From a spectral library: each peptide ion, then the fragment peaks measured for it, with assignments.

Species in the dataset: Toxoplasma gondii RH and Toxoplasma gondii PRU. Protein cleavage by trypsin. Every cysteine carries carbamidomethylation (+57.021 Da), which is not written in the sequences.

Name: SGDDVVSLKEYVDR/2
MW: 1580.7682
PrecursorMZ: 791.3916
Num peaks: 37
129.103 1
175.120 3 y1
260.089 2 b3
357.105 2 b4-H2O
375.116 13 b4
428.177 4
429.161 2
446.190 9 a5
456.175 2 b5-H2O
474.182 7 b5
505.272 1 y8^2+
545.259 2
552.278 9 y4
554.804 1 y9^2+
557.222 1
604.341 2 y10^2+
609.828 1
637.352 1
663.322 2
681.321 13 y5
691.326 1
699.880 3
720.388 1
732.417 1
756.409 2
809.415 26 y6
906.408 2
914.433 2
922.503 17 y7
929.476 2
934.477 2
969.409 2
991.505 6
1009.535 100 y8
1065.565 4
1108.600 74 y9
1207.660 9 y10
Match confidence: confident

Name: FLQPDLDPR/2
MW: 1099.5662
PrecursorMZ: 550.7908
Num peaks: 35
101.072 3 immonium Q
120.081 7 immonium F
129.103 3
136.076 5
147.113 1
158.093 1 y1-NH3
175.120 9 y1
201.124 2
211.119 2
213.088 2 int PD
225.043 1
226.119 1 int QP
233.165 18 a2
235.145 2
239.095 5
242.150 2 int LQ
255.145 4 y2-NH3
261.161 5 b2
272.172 100 y2
288.203 1
299.062 2
324.119 2
348.192 1
389.220 3 b3
432.258 4
441.199 10 int PDLD
444.275 3
472.264 4
500.281 6 y4
514.300 6
583.357 16
618.319 12
654.394 19
712.364 55 y6
871.466 12
Match confidence: confident